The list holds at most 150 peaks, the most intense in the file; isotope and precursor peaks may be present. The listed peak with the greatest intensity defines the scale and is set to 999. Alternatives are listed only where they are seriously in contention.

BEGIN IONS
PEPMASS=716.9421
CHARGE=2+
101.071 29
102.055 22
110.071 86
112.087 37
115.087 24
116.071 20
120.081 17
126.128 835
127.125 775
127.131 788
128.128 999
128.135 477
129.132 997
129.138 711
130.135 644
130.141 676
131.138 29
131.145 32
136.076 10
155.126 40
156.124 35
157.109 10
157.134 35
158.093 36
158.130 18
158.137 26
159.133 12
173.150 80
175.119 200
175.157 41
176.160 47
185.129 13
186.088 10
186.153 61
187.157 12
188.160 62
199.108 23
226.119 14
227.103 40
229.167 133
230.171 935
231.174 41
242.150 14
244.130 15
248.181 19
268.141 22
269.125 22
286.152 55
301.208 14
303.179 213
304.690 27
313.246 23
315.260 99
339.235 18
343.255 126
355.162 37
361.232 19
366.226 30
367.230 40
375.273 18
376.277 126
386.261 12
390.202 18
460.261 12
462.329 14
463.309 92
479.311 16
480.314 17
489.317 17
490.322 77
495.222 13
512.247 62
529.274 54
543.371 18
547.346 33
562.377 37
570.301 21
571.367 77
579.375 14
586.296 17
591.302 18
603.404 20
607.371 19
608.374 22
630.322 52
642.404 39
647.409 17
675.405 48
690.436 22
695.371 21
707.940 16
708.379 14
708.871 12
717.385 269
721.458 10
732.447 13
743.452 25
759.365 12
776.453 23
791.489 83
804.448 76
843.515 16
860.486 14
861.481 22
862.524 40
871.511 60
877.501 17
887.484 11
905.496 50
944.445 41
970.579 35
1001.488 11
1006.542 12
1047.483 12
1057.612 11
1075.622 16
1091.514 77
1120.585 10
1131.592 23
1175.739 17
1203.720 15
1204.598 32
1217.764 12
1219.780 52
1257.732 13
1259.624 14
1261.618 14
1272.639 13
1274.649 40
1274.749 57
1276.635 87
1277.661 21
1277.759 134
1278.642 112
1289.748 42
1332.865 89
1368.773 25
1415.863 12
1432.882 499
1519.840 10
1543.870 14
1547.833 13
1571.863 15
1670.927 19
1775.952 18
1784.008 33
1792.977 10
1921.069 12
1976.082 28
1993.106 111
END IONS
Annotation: 376.277 is y1 +K[TMT6plex], 463.309 is y2 +S, 562.377 is y3 +V, 690.436 is y4 +Q, 791.489 is y5 +T, 862.524 is y6 +A, 343.255 is b1 +[TMT6plex]-L, 571.367 is b2 +K[Succinyl], 642.404 is b3 +A, 743.452 is b4 +T, 871.511 is b5 +Q, 970.579 is b6 +V, 1057.612 is b7 +S, 315.260 is a1, 543.371 is a2, 843.515 is a5, 707.940 is precursor-H2O++, 1432.882 is precursor, 101.071 is imm Q, 230.171 is tag ion, 126.128 is tag reporter, 127.125 is tag reporter, 127.131 is tag reporter, 128.128 is tag reporter, 128.135 is tag reporter, 129.132 is tag reporter, 129.138 is tag reporter, 130.135 is tag reporter, 130.141 is tag reporter, 131.138 is tag reporter, 131.145 is tag reporter, 231.174 is tag ion isotope
Possible identities:
1) [TMT6plex]-LK[Succinyl]ATQVSK[TMT6plex] 0.90
Formula: C58[13C]8H115N13[15N]2O19
Calculated monoisotopic mass: 1431.8703 Da
Error: -0.4 ppm
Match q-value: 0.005
Neutral mass: 1431.870 Da
Stretches of unproven order: none

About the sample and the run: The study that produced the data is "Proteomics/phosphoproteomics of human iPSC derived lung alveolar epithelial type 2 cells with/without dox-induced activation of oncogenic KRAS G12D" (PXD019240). The sample was taken from Homo sapiens. The sample: strain: iPSC line with NKX2-1 GFP and SFTPC tdTomato reporters; material: iPSC-derived alveolar epithelial type 2 cells; genotype: doxycycline-inducible KRAS G12D in AAVS1; extract: whole proteome; tmt mix: doxycycline vs vehicle. Protein cleavage by trypsin. The instrument used was Q Exactive HF-X. The software merged each recognised isotope cluster into one peak at charge 1.